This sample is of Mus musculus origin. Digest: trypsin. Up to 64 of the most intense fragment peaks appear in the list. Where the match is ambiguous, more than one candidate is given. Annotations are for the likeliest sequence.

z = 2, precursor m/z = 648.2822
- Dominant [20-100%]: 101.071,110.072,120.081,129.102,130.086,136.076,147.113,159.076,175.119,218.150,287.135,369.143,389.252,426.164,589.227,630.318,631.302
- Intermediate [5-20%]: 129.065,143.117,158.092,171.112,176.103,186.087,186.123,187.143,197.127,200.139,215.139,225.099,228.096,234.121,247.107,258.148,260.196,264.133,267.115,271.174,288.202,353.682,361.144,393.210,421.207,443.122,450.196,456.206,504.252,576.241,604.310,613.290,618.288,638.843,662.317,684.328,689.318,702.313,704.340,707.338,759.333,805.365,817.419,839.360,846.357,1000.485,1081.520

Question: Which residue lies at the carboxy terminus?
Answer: It is lysine (K).

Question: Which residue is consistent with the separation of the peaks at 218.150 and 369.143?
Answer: For a gap of 150.993, the match is cysteine (C) with trioxidation, with residue mass 150.994.

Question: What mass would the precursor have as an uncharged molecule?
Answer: 1294.550 Da, which is the difference m/z − 1.00728 multiplied by 2.

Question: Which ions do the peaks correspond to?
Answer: 101.071 -> immonium Q | 129.102 -> y1-H2O | 130.086 -> y1-NH3 | 136.076 -> immonium Y | 143.117 -> int. GI-CO | 147.113 -> y1 | 158.092 -> int. GQ-CO | 159.076 -> b2 | 171.112 -> int. GI | 186.087 -> int. GQ | 200.139 -> y2-H2O | 218.150 -> y2 | 287.135 -> b3 | 369.143 -> y3 | 421.207 -> int. YSGI | 426.164 -> y4 | 443.122 -> int. YGC(+47.98)A | 450.196 -> b4 | 576.241 -> b6-H2O | 589.227 -> y5 | 689.318 -> b7-H2O | 702.313 -> y6 | 707.338 -> b7 | 759.333 -> y7

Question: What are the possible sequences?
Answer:
  TGQYSGIYGC(+47.98)AK (90%)

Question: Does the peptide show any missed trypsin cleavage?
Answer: No site was missed.